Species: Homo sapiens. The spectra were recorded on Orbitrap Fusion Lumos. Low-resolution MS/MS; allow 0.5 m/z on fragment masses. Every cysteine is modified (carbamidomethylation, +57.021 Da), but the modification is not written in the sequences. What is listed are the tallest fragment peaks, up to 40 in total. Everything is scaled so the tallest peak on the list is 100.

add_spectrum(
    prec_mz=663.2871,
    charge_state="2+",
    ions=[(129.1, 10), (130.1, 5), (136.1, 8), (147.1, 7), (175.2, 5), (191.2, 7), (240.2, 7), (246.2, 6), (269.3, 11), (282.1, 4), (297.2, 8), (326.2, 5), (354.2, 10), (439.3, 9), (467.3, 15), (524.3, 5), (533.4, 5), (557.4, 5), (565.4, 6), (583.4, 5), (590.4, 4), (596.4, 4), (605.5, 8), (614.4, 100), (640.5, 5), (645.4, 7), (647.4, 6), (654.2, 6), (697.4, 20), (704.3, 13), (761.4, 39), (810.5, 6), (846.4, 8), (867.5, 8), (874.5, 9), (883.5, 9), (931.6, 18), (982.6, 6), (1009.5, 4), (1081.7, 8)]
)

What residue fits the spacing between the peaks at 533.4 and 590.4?
Taking the difference yields 57.0, in agreement with glycine (G), residue mass 57.0.

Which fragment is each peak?
175.2 -> y1+ +R | 533.4 -> y5+ | 590.4 -> y6+ +G | 647.4 -> y7+ +G | 704.3 -> y8+ +G | 761.4 -> y9+ +G | 874.5 -> y10+ +L | 931.6 -> y11+ +G | 282.1 -> b3+ +GGS[Phospho] | 565.4 -> b6+ +LGL | 557.4 -> y13-H3PO4++ | 297.2 -> b4-H3PO4+ | 354.2 -> b5-H3PO4+ | 467.3 -> b6-H3PO4+ | 524.3 -> b7-H3PO4+ | 614.4 -> parent-H3PO4++

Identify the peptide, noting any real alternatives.
GGS[Phospho]LGLGGGGGM[Oxidation]GPR (near certain)

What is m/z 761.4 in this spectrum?
The ion y9+ accounts for m/z 761.4: the last 9 residues (GGGGGMGPR), charge 1+.

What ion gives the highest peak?
Identity of m/z 614.4: parent-H3PO4++ - the whole peptide after loss of phosphoric acid.